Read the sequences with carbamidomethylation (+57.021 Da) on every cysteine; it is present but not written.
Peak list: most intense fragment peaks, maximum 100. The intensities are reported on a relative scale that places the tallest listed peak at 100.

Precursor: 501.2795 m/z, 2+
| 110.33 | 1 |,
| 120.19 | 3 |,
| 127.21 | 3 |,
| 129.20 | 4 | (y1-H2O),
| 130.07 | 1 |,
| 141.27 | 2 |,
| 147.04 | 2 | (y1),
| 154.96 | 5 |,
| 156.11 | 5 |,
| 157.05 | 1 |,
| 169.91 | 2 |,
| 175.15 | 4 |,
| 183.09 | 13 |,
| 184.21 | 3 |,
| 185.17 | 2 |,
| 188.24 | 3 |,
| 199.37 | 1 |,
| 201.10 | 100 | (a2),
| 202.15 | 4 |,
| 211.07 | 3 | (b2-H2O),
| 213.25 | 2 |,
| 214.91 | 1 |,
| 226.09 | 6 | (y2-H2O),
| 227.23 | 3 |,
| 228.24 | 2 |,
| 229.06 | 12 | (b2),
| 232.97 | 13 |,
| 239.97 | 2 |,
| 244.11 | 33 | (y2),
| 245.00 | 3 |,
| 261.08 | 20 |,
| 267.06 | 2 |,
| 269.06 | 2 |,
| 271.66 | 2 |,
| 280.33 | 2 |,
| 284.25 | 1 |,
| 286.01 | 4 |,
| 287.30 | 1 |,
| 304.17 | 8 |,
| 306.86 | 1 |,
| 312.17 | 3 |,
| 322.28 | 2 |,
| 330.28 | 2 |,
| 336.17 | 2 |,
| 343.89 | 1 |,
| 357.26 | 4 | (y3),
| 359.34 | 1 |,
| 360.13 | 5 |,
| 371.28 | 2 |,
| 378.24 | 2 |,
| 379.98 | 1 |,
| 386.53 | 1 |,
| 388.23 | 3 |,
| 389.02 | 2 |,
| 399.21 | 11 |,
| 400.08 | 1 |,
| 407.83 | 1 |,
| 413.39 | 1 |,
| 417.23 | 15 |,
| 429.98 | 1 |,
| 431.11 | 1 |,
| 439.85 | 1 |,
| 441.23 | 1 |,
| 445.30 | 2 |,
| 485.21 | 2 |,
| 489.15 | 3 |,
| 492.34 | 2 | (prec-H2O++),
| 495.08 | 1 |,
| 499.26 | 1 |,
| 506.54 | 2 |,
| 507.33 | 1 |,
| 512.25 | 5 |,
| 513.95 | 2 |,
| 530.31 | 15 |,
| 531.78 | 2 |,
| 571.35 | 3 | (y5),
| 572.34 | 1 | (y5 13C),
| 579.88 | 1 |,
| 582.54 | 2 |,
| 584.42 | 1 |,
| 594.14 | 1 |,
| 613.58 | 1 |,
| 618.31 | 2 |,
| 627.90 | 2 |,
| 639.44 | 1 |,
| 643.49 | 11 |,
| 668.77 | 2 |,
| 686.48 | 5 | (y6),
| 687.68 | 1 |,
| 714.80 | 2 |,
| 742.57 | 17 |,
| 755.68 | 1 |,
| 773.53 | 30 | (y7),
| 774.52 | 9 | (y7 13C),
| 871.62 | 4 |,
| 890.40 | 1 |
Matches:
- DISDTLLPK (98%)
PTMs: none
Intensity explained: 44%
Bonds covered: 6 of 8
Protein: Sulfite reductase [NADPH] hemoprotein beta-component (cysI, A9W4X6)
Location: 205-213
Taxon: Methylorubrum extorquens
Precursor neutral mass: 1000.544 Da
Stretches of unproven order: D1-I2, T5-L6

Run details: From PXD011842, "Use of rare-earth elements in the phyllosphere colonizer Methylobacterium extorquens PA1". Sample: Methylorubrum extorquens PA1. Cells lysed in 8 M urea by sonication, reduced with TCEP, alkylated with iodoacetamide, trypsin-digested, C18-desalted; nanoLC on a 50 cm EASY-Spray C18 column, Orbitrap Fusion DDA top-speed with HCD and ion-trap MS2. Sample details: strain: PA1; material: bacterial cells; setting: in planta (Arabidopsis thaliana phyllosphere). Proteolysis: trypsin. MS/MS on Orbitrap Fusion, fragmentation by HCD. Fragments were measured at unit resolution, so match them within 0.5 m/z.